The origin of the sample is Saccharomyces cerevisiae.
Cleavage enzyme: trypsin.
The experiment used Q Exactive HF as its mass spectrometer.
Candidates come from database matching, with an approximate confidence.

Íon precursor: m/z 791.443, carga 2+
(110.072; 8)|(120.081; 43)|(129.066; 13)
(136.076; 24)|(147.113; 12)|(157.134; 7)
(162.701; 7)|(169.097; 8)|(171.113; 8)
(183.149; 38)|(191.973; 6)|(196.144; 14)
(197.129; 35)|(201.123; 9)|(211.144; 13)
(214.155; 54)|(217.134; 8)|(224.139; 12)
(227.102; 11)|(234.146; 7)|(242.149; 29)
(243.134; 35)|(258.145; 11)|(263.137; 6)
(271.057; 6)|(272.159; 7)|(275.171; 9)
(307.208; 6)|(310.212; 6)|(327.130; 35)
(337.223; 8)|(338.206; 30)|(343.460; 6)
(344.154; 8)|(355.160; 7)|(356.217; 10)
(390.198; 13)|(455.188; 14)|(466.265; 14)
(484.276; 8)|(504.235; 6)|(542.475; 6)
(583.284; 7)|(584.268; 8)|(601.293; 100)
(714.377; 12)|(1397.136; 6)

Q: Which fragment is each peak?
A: 147.113: y1; 275.171: y2; 390.198: y3; 601.293: y5; 714.377: y6; 242.149: b2; 484.276: b4; 258.145: y2-NH3; 583.284: y5-H2O; 584.268: y5-NH3; 224.139: b2-H2O; 337.223: b3-H2O; 338.206: b3-NH3; 466.265: b4-H2O; 214.155: a2; 183.149: int(LP-CO); 201.123: int(LS); 211.144: int(LP); 243.134: int(LE); 272.159: int(LSA); 327.130: int(PND); 356.217: int(ILE); 455.188: int(PNDQ)

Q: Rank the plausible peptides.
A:
#1 QILEILSALPNDQK, probability 99%

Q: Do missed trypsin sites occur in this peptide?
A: No.

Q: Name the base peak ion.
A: The peak at m/z 601.293 belongs to y5, i.e. the last 5 residues (PNDQK), charge 1+.

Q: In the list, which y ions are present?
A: y1, y2, y3, y5 and y6.